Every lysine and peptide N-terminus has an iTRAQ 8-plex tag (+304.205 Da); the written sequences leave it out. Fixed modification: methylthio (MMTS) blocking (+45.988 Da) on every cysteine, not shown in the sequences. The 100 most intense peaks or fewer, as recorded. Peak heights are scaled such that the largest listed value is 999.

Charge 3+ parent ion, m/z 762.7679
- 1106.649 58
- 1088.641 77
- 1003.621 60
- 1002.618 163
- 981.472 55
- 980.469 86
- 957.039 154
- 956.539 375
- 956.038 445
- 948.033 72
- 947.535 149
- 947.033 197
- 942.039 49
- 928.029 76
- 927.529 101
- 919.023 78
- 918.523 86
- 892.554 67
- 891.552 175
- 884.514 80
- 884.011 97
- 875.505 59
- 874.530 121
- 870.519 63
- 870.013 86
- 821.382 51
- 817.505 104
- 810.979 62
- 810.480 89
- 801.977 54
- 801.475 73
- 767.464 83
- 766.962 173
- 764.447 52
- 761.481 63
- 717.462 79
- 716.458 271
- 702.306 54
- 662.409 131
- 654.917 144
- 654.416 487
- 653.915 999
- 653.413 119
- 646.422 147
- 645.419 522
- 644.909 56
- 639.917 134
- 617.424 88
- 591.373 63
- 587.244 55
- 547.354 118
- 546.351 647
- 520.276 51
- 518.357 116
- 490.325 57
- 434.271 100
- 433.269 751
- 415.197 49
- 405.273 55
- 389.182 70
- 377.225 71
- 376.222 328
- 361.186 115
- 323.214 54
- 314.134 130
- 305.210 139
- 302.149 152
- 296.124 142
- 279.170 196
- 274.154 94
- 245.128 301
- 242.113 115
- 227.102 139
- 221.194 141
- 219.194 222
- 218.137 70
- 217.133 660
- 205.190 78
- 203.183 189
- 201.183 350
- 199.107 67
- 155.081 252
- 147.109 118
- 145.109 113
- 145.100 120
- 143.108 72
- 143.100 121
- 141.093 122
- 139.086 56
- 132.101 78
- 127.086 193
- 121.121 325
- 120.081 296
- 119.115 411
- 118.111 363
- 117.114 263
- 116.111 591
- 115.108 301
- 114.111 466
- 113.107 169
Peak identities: 653.915 -> b7^2, 433.269 -> b1, 217.133 -> internal-PF-CO, 546.351 -> b2, 116.111 -> tag reporter, 645.419 -> b3, 654.416 -> b7^2+i, 114.111 -> tag reporter, 956.038 -> b13^2, 119.115 -> tag reporter, 956.539 -> b13^2+i, 118.111 -> tag reporter, 376.222 -> y3, 121.121 -> tag reporter, 115.108 -> tag reporter, 245.128 -> internal-PF, 716.458 -> b4, 117.114 -> tag reporter, 155.081 -> internal-GP, 947.033 -> b13-H2O^2, 279.170 -> y2, 127.086 -> internal-GP-CO, 766.962 -> b9^2, 113.107 -> tag reporter, 957.039 -> b13^2+2i, 302.149 -> internal-GPF, 947.535 -> b13-H2O^2+i, 646.422 -> b3+i, 654.917 -> b7^2+2i, 296.124 -> internal-PES-H2O, 227.102 -> internal-PE, 305.210 -> intact tag, 662.409 -> internal-ATGK, 314.134 -> internal-PES, 874.530 -> b6, 547.354 -> b2+i, 518.357 -> a2, 242.113 -> internal-SGP, 817.505 -> b5, 927.529 -> b12^2, 434.271 -> b1+i, 884.011 -> b11^2, 810.480 -> b10^2, 617.424 -> a3, 980.469 -> y9, 918.523 -> b12-H2O^2, 767.464 -> b9^2+i, 884.514 -> b11^2+i, 717.462 -> b4+i, 919.023 -> b12-H2O^2+i, 132.101 -> y1, 928.029 -> b12^2+i, 801.475 -> b10-H2O^2, 948.033 -> b13-H2O^2+2i, 377.225 -> y3+i, 389.182 -> internal-FSGP, 218.137 -> internal-PF-CO+i, 199.107 -> internal-PE-CO, 591.373 -> internal-TGK, 810.979 -> b10^2+i, 875.505 -> b11-NH3^2, 490.325 -> internal-GK, 644.909 -> b7-H2O^2, 405.273 -> a1, 981.472 -> y9+i, 801.977 -> b10-H2O^2+i, 520.276 -> y5
Proposed sequence: QLVATGKPESFSGPFL (0.99)
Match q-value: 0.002
Peptide ends: one end was not made by the enzyme
Order taken from the database: P8-E9

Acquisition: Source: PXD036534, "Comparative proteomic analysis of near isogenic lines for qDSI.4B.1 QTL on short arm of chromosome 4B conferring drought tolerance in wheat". The sample was sourced from Triticum aestivum. Sample details: strain: near-isogenic line pair qDSI.4B.1-8; material: flag leaf; time: 7 days after anthesis; fraction: 8. Peptides were produced with trypsin as the protease. Instrument = Q Exactive HF.